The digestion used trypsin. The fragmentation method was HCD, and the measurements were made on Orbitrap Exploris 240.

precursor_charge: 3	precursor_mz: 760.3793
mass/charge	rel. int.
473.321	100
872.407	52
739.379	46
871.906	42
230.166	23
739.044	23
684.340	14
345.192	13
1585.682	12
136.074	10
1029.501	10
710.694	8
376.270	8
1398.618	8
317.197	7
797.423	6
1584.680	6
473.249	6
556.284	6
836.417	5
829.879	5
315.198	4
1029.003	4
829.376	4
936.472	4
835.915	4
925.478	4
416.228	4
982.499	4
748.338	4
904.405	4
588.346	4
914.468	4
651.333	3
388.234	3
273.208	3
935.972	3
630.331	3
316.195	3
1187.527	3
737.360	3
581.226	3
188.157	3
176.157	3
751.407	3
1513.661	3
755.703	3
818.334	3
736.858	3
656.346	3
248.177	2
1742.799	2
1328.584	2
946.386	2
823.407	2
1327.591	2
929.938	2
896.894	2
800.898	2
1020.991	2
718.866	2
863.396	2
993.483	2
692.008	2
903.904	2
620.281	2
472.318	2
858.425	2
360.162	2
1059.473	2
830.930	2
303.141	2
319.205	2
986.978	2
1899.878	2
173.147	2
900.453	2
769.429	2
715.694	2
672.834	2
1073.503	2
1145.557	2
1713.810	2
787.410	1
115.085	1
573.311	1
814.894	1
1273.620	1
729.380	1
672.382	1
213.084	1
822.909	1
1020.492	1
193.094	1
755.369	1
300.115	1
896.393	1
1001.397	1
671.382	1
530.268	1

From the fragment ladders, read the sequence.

Given a precursor m/z of 760.3793 and a charge of 3+, the neutral mass equals 2278.116 Da.

From a start of water plus a proton (19.018), the y ions read from the C-terminal end:
y1 376.270: +357.252 = K(+229.16)
y2 473.321: +97.051 = P
y3 588.346: +115.025 = D
y4 751.407: +163.061 = Y
y5 914.468: +163.061 = Y
Delta (MH+ - last y): 1364.66 = an unresolved gap

b series, N-terminal end first, starting from the mass of a proton (1.007):
b1 345.192: +344.185 = D with the terminal +229.16
b2 416.228: +71.036 = A
b3 473.249: +57.021 = G
b4 620.281: +147.032 = M(+15.99)
b5 748.338: +128.057 = Q

From b 748.338, y 914.468 and the neutral mass: 617.32 = an unresolved gap

Putting the steps together: [+229.1629]-DAGM[+15.9949]Q<617.32>YYDPK[+229.1629]. This is not a full sequence.

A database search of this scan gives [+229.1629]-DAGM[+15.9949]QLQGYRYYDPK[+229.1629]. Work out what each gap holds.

617.32 = LQGYR (calculated 617.329)
Whole peptide: calculated 2278.146 Da, measured 2278.116.

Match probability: 99%
Ion assignments: 136.074 imm. Y, 230.166 tag ion, 317.197 a1, 345.192 b1, 376.270 y1, 388.234 a2, 416.228 b2, 473.249 b3, 473.321 y2, 556.284 b4-CH4SO, 588.346 y3, 620.281 b4, 684.340 b5-CH4SO, 739.044 precursor-CH4SO+++, 739.379 precursor-CH4SO+++ 13C, 748.338 b5, 751.407 y4, 797.423 b6-CH4SO, 903.904 b13++, 904.405 b13++ 13C, 914.468 y5, 925.478 b7-CH4SO, 982.499 b8-CH4SO, 1145.557 b9-CH4SO, 1273.620 y8-NH3, 1742.799 b13-CH4SO